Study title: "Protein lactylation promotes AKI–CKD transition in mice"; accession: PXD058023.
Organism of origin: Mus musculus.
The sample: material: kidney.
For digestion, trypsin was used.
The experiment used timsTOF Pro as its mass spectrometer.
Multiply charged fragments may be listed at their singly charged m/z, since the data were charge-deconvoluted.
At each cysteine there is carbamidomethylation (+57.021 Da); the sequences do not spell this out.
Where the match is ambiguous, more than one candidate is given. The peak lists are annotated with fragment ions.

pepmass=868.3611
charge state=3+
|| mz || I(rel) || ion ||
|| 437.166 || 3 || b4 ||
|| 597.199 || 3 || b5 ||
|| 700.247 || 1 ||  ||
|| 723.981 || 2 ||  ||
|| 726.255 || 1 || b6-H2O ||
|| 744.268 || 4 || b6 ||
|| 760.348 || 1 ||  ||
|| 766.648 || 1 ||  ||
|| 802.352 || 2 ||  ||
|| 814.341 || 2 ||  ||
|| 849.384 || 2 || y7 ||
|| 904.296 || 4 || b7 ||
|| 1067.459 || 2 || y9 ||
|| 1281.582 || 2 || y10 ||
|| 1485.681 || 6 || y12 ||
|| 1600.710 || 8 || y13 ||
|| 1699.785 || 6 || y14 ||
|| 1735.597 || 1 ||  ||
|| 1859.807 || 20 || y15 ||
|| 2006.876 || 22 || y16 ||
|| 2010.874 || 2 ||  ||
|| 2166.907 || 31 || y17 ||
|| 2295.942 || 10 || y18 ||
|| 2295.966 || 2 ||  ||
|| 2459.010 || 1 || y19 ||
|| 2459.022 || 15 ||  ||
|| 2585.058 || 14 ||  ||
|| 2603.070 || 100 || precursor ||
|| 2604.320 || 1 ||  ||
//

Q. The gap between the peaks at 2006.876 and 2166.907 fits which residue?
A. The two peaks differ by 160.031; this matches cysteine (C) with carbamidomethylation, residue mass 160.031.

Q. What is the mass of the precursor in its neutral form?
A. Using (m/z − 1.00728) × 3, the mass is 2602.061 Da.

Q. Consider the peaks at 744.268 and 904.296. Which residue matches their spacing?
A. Peak-to-peak difference 160.028; matches cysteine (C) with carbamidomethylation, residue mass 160.031.

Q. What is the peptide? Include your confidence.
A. GSYECFCVDGFK[+86.0368]SMSTHYGER
ID confidence: fairly high, 90%

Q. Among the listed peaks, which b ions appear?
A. b4, b5, b6 and b7.

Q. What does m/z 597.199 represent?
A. m/z: 597.199 | Ion: b5 | Description: the first 5 residues (GSYEC), charge 1+